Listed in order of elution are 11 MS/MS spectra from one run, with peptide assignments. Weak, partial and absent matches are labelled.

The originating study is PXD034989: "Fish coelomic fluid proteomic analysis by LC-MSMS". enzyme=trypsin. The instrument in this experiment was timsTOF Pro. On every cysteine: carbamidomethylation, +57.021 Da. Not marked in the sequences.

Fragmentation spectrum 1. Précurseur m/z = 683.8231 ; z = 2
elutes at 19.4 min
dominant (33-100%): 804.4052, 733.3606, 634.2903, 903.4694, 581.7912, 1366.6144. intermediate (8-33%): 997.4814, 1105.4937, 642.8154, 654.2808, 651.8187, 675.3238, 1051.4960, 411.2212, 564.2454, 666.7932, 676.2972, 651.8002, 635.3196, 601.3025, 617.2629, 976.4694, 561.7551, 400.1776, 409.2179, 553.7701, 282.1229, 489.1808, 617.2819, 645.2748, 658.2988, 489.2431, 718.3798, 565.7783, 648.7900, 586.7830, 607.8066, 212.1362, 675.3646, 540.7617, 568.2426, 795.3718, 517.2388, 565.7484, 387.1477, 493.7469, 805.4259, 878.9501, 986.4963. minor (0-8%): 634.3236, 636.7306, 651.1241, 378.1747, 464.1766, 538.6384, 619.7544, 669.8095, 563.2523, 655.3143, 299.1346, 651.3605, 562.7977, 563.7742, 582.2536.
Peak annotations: y7 (804.4052), y8 +V (903.4694), b5 (464.1766), b6 +V (563.2523), b7 +A (634.2903), b8 +V (733.3606), y5-17 (617.2629), y9-17^2 (517.2388), b4-18 (299.1346), precursor-17^2 (675.3238)
What it could be:
1) TSGAM(ox)VAVNCNVK	0.90
Modified residues: oxidation on M5 | Calculated mass: 1365.6381 Da | Bond coverage: 4 of 12

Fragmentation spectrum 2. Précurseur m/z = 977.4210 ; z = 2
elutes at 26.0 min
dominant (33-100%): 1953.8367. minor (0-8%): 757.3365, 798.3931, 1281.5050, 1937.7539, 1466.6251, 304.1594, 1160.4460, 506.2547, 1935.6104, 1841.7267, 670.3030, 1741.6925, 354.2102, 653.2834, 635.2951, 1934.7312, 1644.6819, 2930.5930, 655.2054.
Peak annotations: y2 +ER (304.1594), y5 +FSD (653.2834), y10 (1281.5050), y12 +GK (1466.6251), y14 +CD (1741.6925), precursor (1953.8367)
What it could be:
1) LVCDGKPQCQDFSDER	0.90
Modified residues: only the fixed ones | Calculated mass: 1952.8357 Da | Bond coverage: 5 of 15

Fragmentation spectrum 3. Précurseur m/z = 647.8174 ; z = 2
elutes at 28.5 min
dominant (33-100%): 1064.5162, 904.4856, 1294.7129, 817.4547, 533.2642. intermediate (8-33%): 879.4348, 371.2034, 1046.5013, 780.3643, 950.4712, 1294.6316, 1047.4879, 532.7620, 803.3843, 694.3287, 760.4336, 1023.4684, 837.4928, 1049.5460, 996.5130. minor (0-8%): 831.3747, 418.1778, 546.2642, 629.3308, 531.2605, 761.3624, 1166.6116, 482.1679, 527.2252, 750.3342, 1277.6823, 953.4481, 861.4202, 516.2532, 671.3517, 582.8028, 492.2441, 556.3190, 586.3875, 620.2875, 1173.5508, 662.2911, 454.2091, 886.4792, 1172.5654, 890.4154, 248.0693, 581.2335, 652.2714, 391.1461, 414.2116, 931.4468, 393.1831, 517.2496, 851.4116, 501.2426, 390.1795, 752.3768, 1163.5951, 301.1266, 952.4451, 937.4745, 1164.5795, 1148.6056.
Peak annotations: y3 +HSK (371.2034), y6 +LLY (760.4336), y7 +G (817.4547), y8 +S (904.4856), y9 +C (1064.5162), y9^2 (532.7620), y10 +V (1163.5951), b3 +MVC (391.1461), b7 (761.3624), y4-18 (516.2532), y8-18 (886.4792), y9-18 (1046.5013), y9-17 (1047.4879), precursor (1294.6316), internal CS (248.0693), internal YH (301.1266), internal LYH (414.2116), internal CSGL (418.1778), internal LYHS (501.2426)
What it could be:
1) MVCSGLLYHSK	0.99
Modified residues: only the fixed ones | Calculated mass: 1293.6210 Da | Bond coverage: 7 of 10

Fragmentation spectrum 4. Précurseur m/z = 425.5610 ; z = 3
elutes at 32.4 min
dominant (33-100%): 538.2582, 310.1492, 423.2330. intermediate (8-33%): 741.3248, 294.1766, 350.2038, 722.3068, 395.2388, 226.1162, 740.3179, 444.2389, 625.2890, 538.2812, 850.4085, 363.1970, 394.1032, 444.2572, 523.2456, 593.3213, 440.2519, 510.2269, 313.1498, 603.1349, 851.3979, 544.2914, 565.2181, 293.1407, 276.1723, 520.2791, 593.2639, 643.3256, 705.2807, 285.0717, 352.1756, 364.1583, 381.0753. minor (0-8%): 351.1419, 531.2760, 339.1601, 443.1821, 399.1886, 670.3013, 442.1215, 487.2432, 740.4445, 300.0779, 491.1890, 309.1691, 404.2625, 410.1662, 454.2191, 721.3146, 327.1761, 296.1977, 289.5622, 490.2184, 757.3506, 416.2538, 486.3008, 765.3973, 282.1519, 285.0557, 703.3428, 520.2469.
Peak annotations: y2 +FK (294.1766), b5 (538.2582), b6 +S (625.2890), b7 +D (740.3179), y2-18 (276.1723), b5-18 (520.2469), b7-18 (722.3068), b8-18 (850.4085), b8-17 (851.3979)
What it could be:
1) (pyro)-QAQLNSDKLFK	0.70

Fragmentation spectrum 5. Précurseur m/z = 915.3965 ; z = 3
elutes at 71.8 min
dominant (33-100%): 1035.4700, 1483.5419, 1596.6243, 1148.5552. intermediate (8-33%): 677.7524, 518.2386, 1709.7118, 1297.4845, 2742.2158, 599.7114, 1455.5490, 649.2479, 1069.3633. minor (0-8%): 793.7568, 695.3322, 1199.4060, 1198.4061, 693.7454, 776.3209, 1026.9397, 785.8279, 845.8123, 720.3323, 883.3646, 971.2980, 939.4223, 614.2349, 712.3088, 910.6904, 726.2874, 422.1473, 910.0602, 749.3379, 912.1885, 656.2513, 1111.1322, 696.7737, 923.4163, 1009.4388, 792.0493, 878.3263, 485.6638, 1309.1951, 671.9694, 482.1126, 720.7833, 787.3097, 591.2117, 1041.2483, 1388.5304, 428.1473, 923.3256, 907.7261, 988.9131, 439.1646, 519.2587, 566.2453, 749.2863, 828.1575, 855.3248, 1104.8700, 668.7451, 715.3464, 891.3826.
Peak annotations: y6 (695.3322), y9 +PNE (1035.4700), y9^2 (518.2386), y10 +L (1148.5552), b9 (1069.3633), b11 +DL (1297.4845), b11^2 (649.2479), b12^2 +G (677.7524), b13 +E (1483.5419), b14 +L (1596.6243), b15 +L (1709.7118), y13-18^2 (715.3464), b12-18^2 (668.7451), a13 (1455.5490)
What it could be:
1) NDEDHDEDVDLGELLPNEDGTFQK	0.90
Modified residues: none | Calculated mass: 2743.1733 Da | Bond coverage: 7 of 23

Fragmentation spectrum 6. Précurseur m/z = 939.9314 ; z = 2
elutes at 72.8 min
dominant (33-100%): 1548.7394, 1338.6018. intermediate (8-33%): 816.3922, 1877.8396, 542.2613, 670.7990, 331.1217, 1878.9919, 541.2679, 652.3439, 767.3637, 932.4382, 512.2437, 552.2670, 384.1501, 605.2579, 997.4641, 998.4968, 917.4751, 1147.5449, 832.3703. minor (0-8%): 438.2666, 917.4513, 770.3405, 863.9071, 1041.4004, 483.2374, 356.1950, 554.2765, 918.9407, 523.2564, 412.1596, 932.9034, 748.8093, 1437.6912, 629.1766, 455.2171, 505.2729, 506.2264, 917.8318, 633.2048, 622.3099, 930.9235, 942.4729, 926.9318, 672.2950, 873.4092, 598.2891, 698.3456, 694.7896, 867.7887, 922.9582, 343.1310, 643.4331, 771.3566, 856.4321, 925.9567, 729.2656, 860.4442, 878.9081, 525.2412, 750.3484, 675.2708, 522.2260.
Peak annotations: y4 (505.2729), y5 +F (652.3439), y8 +PTM(ox) (997.4641), y11 +PED (1338.6018), y13 +PL (1548.7394), b3 +DNT (331.1217), b5 +PL (541.2679), b7 +PE (767.3637), y14-18^2 (816.3922), y15-18^2 (873.4092), b5-18 (523.2564), precursor-18^2 (930.9235), internal PLPED (552.2670)
What it could be:
1) DNTPLPEDPTM(ox)FPNFK	0.90
Modified residues: oxidation on M11 | Calculated mass: 1877.8506 Da | Bond coverage: 6 of 15

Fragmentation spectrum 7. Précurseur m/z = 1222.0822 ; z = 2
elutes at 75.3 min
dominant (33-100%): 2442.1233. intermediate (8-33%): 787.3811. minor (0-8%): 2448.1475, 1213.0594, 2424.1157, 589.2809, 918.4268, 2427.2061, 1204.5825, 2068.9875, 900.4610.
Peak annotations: b9 (918.4268), precursor-18^2 (1213.0594)
What it could be:
1) GSTCVSVQVAQFYNIPM(ox)PTEAK	0.60

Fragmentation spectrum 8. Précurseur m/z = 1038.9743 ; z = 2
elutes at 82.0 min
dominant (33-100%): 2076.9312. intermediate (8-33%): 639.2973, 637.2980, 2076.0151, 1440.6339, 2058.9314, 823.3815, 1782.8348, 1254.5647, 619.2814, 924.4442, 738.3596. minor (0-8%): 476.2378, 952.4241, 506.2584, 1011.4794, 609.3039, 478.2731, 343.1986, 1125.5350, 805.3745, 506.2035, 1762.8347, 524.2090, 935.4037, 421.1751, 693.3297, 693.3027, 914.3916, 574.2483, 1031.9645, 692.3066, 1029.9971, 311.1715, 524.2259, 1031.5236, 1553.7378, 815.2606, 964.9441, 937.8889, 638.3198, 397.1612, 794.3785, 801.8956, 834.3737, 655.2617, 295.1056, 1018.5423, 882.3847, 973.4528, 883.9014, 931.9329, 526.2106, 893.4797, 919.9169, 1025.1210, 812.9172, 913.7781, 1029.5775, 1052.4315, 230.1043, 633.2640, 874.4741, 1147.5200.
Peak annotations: y4 (476.2378), y5 +Y (639.2973), y6 +V (738.3596), y7 +W (924.4442), y8 +S (1011.4794), y9 +N (1125.5350), y10 +E (1254.5647), y11 +W (1440.6339), y12 +L (1553.7378), y14 +TQ (1782.8348), y15^2 +Y (973.4528), b2 +MY (295.1056), b4 +TQ (524.2090), b5 +L (637.2980), b6 +W (823.3815), b7 +E (952.4241), y3-18 (343.1986), y15-17^2 (964.9441), b4-18 (506.2035), b5-18 (619.2814), b6-18 (805.3745), b7-17 (935.4037), a5 (609.3039), precursor (2076.9312), internal YTQL (506.2584)
What it could be:
1) MYTQLWENSWVYDDVK	0.99
Modified residues: none | Calculated mass: 2075.9299 Da | Bond coverage: 11 of 15

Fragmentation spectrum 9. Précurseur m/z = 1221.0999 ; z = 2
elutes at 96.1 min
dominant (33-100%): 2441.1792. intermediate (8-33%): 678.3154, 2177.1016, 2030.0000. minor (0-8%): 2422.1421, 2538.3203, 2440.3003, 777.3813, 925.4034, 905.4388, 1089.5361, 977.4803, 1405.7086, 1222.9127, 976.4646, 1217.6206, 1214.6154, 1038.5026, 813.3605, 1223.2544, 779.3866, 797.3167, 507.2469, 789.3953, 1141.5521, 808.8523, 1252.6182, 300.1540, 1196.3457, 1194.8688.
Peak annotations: y10 (976.4646), y12 +QL (1217.6206), y18 (2030.0000), y19 +F (2177.1016), b7 (925.4034), b8 +I (1038.5026), precursor (2441.1792)
What it could be:
1) TYFPETWIWQLSQVGNAGSTR	0.90
Modified residues: none | Calculated mass: 2440.1812 Da | Bond coverage: 6 of 20 | Protein match: Alpha-2-macroglobulin-like protein 1 (LOC113048797, A0A6P6K2M8)

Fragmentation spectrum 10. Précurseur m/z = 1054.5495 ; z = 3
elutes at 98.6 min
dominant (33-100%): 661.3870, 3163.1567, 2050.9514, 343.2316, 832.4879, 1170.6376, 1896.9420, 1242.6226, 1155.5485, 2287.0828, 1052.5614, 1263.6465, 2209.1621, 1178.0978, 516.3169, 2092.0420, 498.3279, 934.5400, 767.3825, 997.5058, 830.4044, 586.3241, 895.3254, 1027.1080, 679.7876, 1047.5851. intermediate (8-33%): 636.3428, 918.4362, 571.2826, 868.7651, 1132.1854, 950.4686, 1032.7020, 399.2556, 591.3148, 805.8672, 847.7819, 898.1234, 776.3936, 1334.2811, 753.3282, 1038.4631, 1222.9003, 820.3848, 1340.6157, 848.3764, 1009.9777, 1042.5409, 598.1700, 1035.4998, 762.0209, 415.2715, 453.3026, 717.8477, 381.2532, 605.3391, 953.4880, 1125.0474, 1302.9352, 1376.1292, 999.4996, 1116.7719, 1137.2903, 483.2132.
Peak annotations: y3 +PVK (343.2316), y8 (832.4879), y10 +NT (1047.5851), y12 +DT (1263.6465), y21 (2209.1621), b4 (399.2556), b5 +V (498.3279), b6 +Y (661.3870), b8 +EY (953.4880), b9 +V (1052.5614), y20-18 (2092.0420), y22-17^2 (1178.0978), y23-17^2 (1242.6226), b4-18 (381.2532)
What it could be:
1) AITLVYEYVLTNIGNAYDTNTGIFTAPVK	0.90
Modified residues: none | Calculated mass: 3160.6332 Da | Bond coverage: 9 of 28

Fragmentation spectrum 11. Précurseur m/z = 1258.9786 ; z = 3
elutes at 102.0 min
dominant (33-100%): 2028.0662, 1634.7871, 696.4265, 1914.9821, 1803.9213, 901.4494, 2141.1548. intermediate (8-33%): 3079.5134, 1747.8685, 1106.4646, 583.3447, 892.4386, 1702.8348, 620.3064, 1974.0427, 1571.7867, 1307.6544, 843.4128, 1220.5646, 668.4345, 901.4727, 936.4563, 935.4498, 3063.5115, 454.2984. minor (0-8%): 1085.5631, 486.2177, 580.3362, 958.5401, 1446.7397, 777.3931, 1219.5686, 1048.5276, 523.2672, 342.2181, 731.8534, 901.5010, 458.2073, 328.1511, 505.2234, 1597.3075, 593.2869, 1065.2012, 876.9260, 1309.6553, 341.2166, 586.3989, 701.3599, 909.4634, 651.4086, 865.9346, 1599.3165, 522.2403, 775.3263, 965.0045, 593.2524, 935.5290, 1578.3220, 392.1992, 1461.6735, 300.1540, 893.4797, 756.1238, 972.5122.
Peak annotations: y3 +NMK (392.1992), y5 +VE (620.3064), y8 +SEV (935.4498), y9 +L (1048.5276), y12 +GTT (1307.6544), y15 +PTE (1634.7871), y16 +L (1747.8685), y18 +LI (1974.0427), y28 (3079.5134), b3 +VQI (341.2166), b4 +L (454.2984), b5 +E (583.3447), b6 +L (696.4265), b14 (1571.7867), b15 +M (1702.8348), b17 +VL (1914.9821), b18 +I (2028.0662), b19 +L (2141.1548), y6-18 (701.3599), y16-17^2 (865.9346), a6 (668.4345), internal PTE (328.1511), internal PTEGT (486.2177), y8 isotope (936.4563)
What it could be:
1) VQILELPYNGDDITMVLILPTEGTTLSEVVENMK	0.90
Modified residues: none | Calculated mass: 3773.9359 Da | Bond coverage: 15 of 33